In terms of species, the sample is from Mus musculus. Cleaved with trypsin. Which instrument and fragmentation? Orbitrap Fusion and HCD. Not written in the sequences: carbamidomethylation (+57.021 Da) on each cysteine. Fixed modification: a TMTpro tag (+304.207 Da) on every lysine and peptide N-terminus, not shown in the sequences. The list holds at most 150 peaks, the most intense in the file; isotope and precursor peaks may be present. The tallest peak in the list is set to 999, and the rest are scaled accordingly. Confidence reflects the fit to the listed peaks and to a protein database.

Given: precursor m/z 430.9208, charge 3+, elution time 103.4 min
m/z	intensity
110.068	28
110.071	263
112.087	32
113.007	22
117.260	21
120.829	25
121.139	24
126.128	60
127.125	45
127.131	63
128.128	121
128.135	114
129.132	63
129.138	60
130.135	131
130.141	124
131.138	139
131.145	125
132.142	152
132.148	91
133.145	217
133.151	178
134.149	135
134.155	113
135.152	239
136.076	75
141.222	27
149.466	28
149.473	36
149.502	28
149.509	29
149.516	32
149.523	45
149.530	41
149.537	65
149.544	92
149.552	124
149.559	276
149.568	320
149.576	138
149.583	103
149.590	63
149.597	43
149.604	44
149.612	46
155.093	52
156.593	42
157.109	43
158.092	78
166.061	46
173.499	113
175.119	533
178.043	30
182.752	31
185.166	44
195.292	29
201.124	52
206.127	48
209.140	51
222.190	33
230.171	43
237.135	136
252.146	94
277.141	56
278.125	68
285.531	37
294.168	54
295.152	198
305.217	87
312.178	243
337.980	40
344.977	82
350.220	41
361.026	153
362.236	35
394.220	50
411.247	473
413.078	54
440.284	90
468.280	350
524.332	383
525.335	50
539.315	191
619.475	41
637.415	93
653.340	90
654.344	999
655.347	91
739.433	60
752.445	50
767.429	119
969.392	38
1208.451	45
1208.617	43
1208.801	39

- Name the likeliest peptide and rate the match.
  YADIIVHR - very high, 99%

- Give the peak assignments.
  110.071 [immonium H] | 112.087 [immonium R-NH3] | 126.128 [reporter ion] | 127.125 [reporter ion] | 127.131 [reporter ion] | 128.128 [reporter ion] | 128.135 [reporter ion] | 129.132 [reporter ion] | 129.138 [reporter ion] | 130.135 [reporter ion] | 130.141 [reporter ion] | 131.138 [reporter ion] | 131.145 [reporter ion] | 132.142 [reporter ion] | 132.148 [reporter ion] | 133.145 [reporter ion] | 133.151 [reporter ion] | 134.149 [reporter ion] | 134.155 [reporter ion] | 135.152 [reporter ion] | 136.076 [immonium Y] | 156.593 [y2++] | 157.109 [y1-H2O] | 158.092 [y1-NH3] | 175.119 [y1] | 206.127 [y3++] | 209.140 [int. VH-CO] | 237.135 [int. VH] | 294.168 [y2-H2O] | 295.152 [y2-NH3] | 305.217 [cleaved tag] | 312.178 [y2] | 350.220 [int. IVH] | 394.220 [y3-NH3] | 411.247 [y3] | 440.284 [a1] | 468.280 [b1] | 524.332 [y4] | 525.335 [y4 M+1] | 539.315 [b2] | 637.415 [y5] | 654.344 [b3] | 655.347 [b3 M+1] | 739.433 [a4] | 752.445 [y6] | 767.429 [b4]

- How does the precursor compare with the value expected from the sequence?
  The expected m/z is 430.9212, making the error -0.8 ppm.

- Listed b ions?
  b1, b2, b3 and b4.